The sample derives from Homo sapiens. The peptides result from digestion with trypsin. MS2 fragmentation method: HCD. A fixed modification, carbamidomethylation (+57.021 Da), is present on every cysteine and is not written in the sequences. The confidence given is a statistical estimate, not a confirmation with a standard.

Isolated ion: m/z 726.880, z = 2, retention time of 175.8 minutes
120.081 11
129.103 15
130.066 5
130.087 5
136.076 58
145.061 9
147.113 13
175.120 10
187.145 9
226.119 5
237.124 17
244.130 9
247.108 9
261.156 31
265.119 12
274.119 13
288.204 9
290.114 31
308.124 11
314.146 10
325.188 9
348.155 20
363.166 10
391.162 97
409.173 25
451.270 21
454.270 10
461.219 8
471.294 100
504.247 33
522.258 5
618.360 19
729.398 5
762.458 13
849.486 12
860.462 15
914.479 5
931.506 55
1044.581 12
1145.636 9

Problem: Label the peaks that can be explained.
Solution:
147.113 → y1
261.156 → y2
471.294 → y4
618.360 → y5
860.462 → y7
931.506 → y8
1044.581 → y9
1145.636 → y10
145.061 → b1
308.124 → b2
409.173 → b3
522.258 → b4
129.103 → y1-H2O
130.087 → y1-NH3
244.130 → y2-NH3
454.270 → y4-NH3
729.398 → y6-NH3
914.479 → y8-NH3
290.114 → b2-H2O
391.162 → b3-H2O
504.247 → b4-H2O
237.124 → int. YT-CO
247.108 → int. YT-H2O
265.119 → int. YT
314.146 → int. ANQ
325.188 → int. PLN
461.219 → int. ANQF
120.081 → immonium F
136.076 → immonium Y

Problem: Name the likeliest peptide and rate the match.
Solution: [+43.0058]-TYTIANQFPLNK
Confidence: firm, 99%
Could also be: none close

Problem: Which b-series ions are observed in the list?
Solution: b1, b2, b3 and b4.

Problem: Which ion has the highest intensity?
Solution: The peak at m/z 471.294 belongs to y4, i.e. the last 4 residues (PLNK), charge 1+.

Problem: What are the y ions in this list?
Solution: y1, y2, y4, y5, y7, y8, y9 and y10.